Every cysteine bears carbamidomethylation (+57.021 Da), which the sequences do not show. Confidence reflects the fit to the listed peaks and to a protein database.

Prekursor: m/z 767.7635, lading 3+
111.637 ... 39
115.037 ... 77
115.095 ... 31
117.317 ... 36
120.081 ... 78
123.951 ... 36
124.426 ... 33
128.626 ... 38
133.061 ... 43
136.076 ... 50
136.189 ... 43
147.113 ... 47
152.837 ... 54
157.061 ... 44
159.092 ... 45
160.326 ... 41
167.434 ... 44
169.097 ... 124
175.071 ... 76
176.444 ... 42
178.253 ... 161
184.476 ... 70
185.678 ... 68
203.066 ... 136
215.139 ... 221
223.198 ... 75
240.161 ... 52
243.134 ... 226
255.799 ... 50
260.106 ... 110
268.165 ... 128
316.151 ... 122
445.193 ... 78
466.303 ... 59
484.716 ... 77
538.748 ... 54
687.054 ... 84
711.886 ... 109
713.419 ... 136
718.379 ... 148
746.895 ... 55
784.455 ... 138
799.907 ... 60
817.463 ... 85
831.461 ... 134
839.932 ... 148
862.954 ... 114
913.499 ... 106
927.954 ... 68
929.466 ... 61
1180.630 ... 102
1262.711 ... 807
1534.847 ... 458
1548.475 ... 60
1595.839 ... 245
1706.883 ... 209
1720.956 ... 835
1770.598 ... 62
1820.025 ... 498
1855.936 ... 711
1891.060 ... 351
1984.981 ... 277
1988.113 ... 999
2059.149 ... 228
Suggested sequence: unassigned

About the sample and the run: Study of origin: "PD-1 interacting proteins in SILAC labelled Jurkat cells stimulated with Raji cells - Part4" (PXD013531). Source organism: Homo sapiens. Proteolysis was carried out with trypsin. The peptides were measured on Orbitrap Fusion Lumos. Charge deconvolution was applied to those fragments whose charge was readable.